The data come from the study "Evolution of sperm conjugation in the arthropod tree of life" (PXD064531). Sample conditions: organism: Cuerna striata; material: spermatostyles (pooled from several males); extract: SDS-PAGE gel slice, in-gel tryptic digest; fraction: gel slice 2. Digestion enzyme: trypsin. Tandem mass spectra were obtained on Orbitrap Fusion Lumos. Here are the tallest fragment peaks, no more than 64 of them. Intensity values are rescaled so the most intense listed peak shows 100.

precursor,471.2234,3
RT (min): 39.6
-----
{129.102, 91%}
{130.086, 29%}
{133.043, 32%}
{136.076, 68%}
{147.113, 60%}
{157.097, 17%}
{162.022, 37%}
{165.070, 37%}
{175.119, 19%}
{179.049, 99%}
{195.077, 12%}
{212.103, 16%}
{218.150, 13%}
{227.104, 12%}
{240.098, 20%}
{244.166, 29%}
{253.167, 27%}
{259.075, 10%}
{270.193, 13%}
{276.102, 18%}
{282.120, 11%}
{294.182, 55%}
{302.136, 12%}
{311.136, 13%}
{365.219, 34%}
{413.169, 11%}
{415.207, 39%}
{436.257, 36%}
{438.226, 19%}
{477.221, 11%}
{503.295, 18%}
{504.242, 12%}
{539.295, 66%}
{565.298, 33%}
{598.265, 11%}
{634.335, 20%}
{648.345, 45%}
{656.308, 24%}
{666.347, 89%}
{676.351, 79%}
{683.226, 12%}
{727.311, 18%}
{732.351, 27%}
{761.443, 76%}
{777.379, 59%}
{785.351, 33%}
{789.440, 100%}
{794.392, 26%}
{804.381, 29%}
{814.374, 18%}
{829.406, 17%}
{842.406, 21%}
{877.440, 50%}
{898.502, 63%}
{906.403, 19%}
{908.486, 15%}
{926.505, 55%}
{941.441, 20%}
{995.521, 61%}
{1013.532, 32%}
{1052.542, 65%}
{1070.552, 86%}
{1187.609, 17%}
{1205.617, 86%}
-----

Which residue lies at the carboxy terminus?
Residue: cysteine (C).

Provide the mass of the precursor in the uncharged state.
Subtract 1.00728 from the m/z and multiply the result by 3: 1410.648 Da.

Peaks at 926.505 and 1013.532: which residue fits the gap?
A gap of 87.027 fits serine (S), residue mass 87.032.

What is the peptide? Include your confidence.
LRPGN[+0.9840]HLHSGYC[+57.0215]
Posterior probability: 95%

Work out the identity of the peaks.
179.05 y1
270.19 b2
539.30 b5
676.35 b6
789.44 b7
926.51 b8
1013.53 b9
1070.55 b10
253.17 b2-NH3
175.12 b3-H2O(2+)
908.49 b8-H2O
995.52 b9-H2O
1052.54 b10-H2O
761.44 a7
898.50 a8
282.12 internal HSG
133.04 immonium C(cam)
136.08 immonium Y

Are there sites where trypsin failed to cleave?
The peptide contains none.

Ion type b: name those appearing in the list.
b2, b5, b6, b7, b8, b9 and b10.

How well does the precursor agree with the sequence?
By calculation the m/z is 471.2227, which means an error of +1.5 ppm.